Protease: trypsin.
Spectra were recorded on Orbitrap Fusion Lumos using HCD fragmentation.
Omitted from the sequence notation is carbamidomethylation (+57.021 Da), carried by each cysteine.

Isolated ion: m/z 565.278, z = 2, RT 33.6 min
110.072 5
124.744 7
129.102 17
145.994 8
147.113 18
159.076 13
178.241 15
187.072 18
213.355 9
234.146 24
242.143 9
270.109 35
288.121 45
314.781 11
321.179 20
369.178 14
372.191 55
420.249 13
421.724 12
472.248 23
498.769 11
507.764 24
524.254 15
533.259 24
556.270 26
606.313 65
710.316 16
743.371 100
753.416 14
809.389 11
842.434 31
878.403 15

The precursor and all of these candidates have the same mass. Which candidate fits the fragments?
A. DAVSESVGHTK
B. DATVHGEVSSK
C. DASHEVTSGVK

Option B. For the b and y ions, the match counts are 4 for A, 16 for B and 4 for C.

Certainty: 99%
Matched peaks:
* 110.072 = imm(H)
* 129.102 = y(1)-H2O
* 147.113 = y(1)
* 159.076 = a(2)
* 187.072 = b(2)
* 234.146 = y(2)
* 270.109 = b(3)-H2O
* 288.121 = b(3)
* 321.179 = y(3)
* 369.178 = b(4)-H2O
* 372.191 = y(7)²⁺
* 420.249 = y(4)
* 421.724 = y(8)²⁺
* 472.248 = y(9)²⁺
* 498.769 = y(10)-H2O²⁺
* 507.764 = y(10)²⁺
* 524.254 = b(5)
* 556.270 = parent-H2O²⁺
* 606.313 = y(6)
* 710.316 = b(7)
* 743.371 = y(7)
* 809.389 = b(8)
* 842.434 = y(8)
* 878.403 = b(9)-H2O